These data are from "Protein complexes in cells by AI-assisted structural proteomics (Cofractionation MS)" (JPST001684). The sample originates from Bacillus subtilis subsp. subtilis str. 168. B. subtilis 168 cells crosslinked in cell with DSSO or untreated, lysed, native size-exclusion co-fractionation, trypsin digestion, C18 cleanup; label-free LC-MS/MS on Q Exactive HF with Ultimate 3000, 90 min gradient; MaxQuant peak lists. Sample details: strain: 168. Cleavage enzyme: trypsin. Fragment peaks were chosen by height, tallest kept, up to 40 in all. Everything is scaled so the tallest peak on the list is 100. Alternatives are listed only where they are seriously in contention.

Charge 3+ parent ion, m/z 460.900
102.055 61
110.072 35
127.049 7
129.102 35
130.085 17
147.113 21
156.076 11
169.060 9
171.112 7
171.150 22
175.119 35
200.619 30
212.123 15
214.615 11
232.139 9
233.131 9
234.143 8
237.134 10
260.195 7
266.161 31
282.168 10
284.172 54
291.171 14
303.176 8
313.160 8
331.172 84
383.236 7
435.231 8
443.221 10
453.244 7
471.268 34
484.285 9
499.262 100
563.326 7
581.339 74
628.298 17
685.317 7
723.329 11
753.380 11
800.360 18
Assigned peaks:
y1 +K 147.11
y2 +H 284.17
y3 +V 383.24
y4 +T 484.29
y5 +P 581.34
y5 2+ 291.17
y7 +GD 753.38
b3 +RSS 331.17
b4 2+ +P 214.62
b5 +A 499.26
b6 +E 628.30
b7 +G 685.32
b8 +D 800.36
y1-H2O 129.10
y1-NH3 130.09
y2-H2O 266.16
y5-H2O 563.33
y5-H2O 2+ 282.17
b3-H2O 313.16
a3 303.18
a5 471.27
internal VH 237.13
internal PTVH 435.23
imm(E) 102.06
imm(H) 110.07
Putative peptide: RSSPAEGDPTVHK (0.99)
Modified residues: none | Chemical formula: C57H93N19O21 | Theoretical neutral mass: 1379.6793 Da | Share of listed intensity explained: 78% | Bond coverage: 10 of 12 | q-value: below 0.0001 | Protein: 2-oxoglutarate dehydrogenase E1 component (odhA, P23129) | Protein's organism: Bacillus subtilis | Stretches of unproven order: R1-S3